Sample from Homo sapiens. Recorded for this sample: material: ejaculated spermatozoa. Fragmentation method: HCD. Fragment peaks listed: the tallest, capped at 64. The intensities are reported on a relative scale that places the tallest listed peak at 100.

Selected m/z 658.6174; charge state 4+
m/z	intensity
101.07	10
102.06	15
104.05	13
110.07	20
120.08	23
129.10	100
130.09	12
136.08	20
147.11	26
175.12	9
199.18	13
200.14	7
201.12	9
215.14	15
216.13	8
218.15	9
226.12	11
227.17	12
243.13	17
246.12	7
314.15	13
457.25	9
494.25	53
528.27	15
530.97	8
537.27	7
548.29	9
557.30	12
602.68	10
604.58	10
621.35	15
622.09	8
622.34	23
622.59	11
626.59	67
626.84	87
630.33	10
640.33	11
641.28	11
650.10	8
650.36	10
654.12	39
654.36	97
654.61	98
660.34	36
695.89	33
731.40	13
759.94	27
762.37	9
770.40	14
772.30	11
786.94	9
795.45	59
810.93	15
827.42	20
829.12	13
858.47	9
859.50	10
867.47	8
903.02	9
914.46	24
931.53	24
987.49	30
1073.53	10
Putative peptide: RIEEELGSKAKFAGRNFRNPLAK
Assignment confidence: 0.90
Other candidates: none in contention
Formula: C116H191N37O33
Error: -0.0 ppm
Bond coverage: 9 of 22
Species: Homo sapiens
Stretches of unproven order: R1-E4, E5-L6, F12-L21
Marked peaks: 129.10 is y1-H2O+, 654.61 is parent-NH3++++ 13C, 654.36 is parent-NH3++++, 795.45 is y14++, 654.12 is parent-H2O++++, 695.89 is y12++, 759.94 is y13++, 147.11 is y1+, 931.53 is y17++, 914.46 is b8+, 120.08 is imm(F), 827.42 is b7+, 102.06 is imm(E), 528.27 is b4+, 770.40 is b6+, 829.12 is b22+++, 557.30 is b10++, 130.09 is y1-NH3+, 859.50 is y15++, 548.29 is b10-H2O++, 786.94 is y14-NH3++, 903.02 is y16++, 201.12 is y2-NH3+, 218.15 is y2+, 200.14 is y2-H2O+